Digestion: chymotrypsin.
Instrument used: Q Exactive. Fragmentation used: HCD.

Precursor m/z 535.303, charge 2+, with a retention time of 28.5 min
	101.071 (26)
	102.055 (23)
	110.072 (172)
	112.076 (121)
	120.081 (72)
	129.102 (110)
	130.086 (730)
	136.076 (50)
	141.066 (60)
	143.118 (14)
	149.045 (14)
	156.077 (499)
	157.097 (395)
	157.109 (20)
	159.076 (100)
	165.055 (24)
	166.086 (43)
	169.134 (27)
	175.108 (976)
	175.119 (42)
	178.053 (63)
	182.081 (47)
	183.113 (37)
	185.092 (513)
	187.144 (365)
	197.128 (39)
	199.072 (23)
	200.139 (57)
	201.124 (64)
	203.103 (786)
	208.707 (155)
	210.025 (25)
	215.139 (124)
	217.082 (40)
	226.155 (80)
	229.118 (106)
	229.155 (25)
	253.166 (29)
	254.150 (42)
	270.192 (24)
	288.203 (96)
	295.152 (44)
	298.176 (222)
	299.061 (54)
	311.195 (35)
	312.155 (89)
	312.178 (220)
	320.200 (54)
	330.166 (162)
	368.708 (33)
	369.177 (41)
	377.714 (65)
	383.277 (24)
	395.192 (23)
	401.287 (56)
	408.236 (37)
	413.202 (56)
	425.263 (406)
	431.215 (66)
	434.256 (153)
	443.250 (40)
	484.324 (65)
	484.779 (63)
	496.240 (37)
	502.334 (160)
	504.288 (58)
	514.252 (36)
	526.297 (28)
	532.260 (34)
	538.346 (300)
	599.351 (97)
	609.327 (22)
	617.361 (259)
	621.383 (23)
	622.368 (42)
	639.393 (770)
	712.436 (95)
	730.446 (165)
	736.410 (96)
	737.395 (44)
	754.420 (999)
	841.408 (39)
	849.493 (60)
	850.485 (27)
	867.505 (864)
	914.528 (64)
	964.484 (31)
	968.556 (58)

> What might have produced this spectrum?
TTLDTIIRH
Estimated probability: 0.99

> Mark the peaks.
156.08 (y1); 312.18 (y2); 425.26 (y3); 538.35 (y4); 639.39 (y5); 320.20 (y5^2); 754.42 (y6); 377.71 (y6^2); 867.51 (y7); 434.26 (y7^2); 968.56 (y8); 484.78 (y8^2); 203.10 (b2); 431.22 (b4); 532.26 (b5); 914.53 (b8); 295.15 (y2-17); 408.24 (y3-17); 621.38 (y5-18); 622.37 (y5-17); 311.20 (y5-18^2); 736.41 (y6-18); 737.40 (y6-17); 368.71 (y6-18^2); 849.49 (y7-18); 850.49 (y7-17); 185.09 (b2-18); 298.18 (b3-18); 413.20 (b4-18); 514.25 (b5-18); 175.11 (a2); 526.30 (precursor-18^2); 187.14 (int(TL-28)); 197.13 (int(TL-18)); 199.07 (int(DT-18)); 201.12 (int(LD-28)); 215.14 (int(TL)); 217.08 (int(DT)); 229.12 (int(LD)); 270.19 (int(IR)); 312.16 (int(TLD-18)); 330.17 (int(TLD)); 383.28 (int(IIR)); 443.25 (int(LDTI)); 484.32 (int(TIIR)); 110.07 (immonium H)

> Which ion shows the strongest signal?
The peak at m/z 754.420 is assigned to y6, which represents the last 6 residues (DTIIRH), charge 1+.

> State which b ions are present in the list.
b2, b4, b5 and b8.

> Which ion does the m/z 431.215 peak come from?
Peak at m/z 431.215, assigned b4: the first 4 residues (TTLD), charge 1+.

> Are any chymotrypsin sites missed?
1 missed: after L3.